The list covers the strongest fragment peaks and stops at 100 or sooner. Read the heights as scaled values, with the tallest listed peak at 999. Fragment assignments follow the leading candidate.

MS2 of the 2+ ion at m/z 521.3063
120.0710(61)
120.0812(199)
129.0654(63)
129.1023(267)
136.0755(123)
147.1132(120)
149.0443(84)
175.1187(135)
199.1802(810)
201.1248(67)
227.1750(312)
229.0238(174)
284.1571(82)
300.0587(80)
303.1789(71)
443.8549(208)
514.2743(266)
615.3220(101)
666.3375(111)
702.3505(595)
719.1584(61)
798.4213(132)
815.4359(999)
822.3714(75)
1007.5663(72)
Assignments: 175.12 = y1 | 303.18 = y2 | 514.27 = y4 | 615.32 = y5 | 702.35 = y6 | 815.44 = y7 | 227.18 = b2 | 798.42 = y7-17 | 199.18 = a2 | 201.12 = IS internal
Sequence: LIISTPNQR
Estimated probability: 0.99
Chemical formula: C45H80N14O14; Calculated mass: 1040.5978 Da; Precursor mass error: +0.2 ppm; From protein: Histone-lysine N-methyltransferase NSD3 (NSD3, Q9BZ95); Position in protein: 543-551

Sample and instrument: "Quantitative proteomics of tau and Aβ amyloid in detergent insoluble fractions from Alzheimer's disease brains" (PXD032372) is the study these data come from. The sample originates from Homo sapiens. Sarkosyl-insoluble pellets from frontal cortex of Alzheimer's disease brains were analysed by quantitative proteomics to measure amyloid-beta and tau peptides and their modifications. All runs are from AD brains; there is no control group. Conditions of this sample: material: frontal cortex; clinical group: Alzheimer's disease. Digest: trypsin. Acquisition: HCD on Orbitrap Eclipse.